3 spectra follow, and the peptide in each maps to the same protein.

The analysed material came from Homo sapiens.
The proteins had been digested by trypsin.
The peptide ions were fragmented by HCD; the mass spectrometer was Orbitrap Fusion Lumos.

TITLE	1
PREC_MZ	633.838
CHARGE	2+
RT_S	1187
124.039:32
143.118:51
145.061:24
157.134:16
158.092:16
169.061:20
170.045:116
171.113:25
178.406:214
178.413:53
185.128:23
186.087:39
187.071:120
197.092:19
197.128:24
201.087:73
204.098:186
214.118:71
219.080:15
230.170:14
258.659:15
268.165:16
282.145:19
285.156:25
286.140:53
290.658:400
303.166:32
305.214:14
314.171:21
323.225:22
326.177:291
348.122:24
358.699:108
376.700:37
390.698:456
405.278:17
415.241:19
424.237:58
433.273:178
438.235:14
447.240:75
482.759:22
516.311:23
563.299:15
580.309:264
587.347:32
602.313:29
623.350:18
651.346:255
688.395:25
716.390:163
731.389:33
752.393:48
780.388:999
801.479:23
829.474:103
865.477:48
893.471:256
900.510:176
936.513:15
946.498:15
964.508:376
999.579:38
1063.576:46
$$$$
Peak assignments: 204.098 y2; 303.166 y3; 433.273 b1; 580.309 b2; 651.346 b3; 780.388 b4; 893.471 b5; 964.508 b6; 1063.576 b7; 186.087 y2-H2O; 187.071 y2-NH3; 285.156 y3-H2O; 286.140 y3-NH3; 516.311 b2-CH4SO; 587.347 b3-CH4SO; 716.390 b4-CH4SO; 829.474 b5-CH4SO; 900.510 b6-CH4SO; 946.498 b6-H2O; 999.579 b7-CH4SO; 405.278 a1; 623.350 a3; 752.393 a4; 865.477 a5; 936.513 a6; 143.118 int(AV-CO); 157.134 int(IA-CO); 171.113 int(AV); 185.128 int(IA); 201.087 int(AE); 214.118 int(VN); 219.080 int(M[+15.9949]A); 314.171 int(AEI); 348.122 int(M[+15.9949]AE); 305.214 tag ion
Possible peptides: {"[+304.2071]-QM[+15.9949]AEIAVNA": "very strong"}

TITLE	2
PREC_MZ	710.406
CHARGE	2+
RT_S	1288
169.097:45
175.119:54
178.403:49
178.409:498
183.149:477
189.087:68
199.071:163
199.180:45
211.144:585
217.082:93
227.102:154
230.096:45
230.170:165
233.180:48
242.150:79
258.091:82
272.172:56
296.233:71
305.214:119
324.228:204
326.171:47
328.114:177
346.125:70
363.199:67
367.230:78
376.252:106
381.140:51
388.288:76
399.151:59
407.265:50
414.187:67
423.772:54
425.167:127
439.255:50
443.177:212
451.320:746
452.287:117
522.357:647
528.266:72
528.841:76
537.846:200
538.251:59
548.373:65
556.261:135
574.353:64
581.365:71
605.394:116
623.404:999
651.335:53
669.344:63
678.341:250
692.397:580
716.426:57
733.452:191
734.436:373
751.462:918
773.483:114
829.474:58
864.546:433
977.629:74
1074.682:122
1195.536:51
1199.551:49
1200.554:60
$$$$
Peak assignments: 451.320 y1; 522.357 y2; 623.404 y3; 751.462 y4; 864.546 y5; 977.629 y6; 1074.682 y7; 537.846 y7²⁺; 217.082 b2; 346.125 b3; 443.177 b4; 556.261 b5; 669.344 b6; 605.394 y3-H2O; 733.452 y4-H2O; 734.436 y4-NH3; 423.772 y5-H2O²⁺; 528.841 y7-H2O²⁺; 199.071 b2-H2O; 328.114 b3-H2O; 425.167 b4-H2O; 538.251 b5-H2O; 651.335 b6-H2O; 189.087 a2; 528.266 a5; 183.149 int(PL-CO); 211.144 int(PL); 227.102 int(EP); 242.150 int(IQ); 324.228 int(PLI); 452.287 int(PLIQ); 305.214 tag ion
Possible peptides: {"DTEPLIQTAK[+304.2071]": "very strong"}

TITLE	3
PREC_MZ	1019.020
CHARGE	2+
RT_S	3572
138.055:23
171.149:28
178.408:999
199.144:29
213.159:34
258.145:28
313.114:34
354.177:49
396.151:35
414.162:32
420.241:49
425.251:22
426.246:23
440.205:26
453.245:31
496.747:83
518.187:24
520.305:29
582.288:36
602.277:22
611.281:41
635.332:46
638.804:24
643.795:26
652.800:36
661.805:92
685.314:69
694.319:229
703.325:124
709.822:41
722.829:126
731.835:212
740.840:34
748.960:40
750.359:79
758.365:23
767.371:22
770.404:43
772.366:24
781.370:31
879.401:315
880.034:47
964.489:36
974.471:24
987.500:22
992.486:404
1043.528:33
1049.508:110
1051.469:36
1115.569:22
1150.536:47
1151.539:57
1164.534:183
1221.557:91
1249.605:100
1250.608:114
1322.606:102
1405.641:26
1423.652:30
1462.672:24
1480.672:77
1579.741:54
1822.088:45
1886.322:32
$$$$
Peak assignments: 520.305 b2; 635.332 b3; 750.359 b4; 879.401 b5; 992.486 b6; 1049.508 b7; 1164.534 b8; 1221.557 b9; 1322.606 b10; 1423.652 b11; 1480.672 b12; 1579.741 b13; 974.471 b6-H2O; 1405.641 b11-H2O; 1462.672 b12-H2O; 964.489 a6; 258.145 int(TGV)
Possible peptides: {"[+304.2071]-SQDDEIGDGTTGVVVLAG": "very strong"}

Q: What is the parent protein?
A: T-complex protein 1 subunit epsilon (CCT5, P48643).

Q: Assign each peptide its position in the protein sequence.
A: SQDDEIGDGTTGVVVLAG (97-114), DTEPLIQTAK (161-170), QMAEIAVNA (184-192).

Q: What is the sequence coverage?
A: The coverage comes to 37 of 541 residues, or 7%.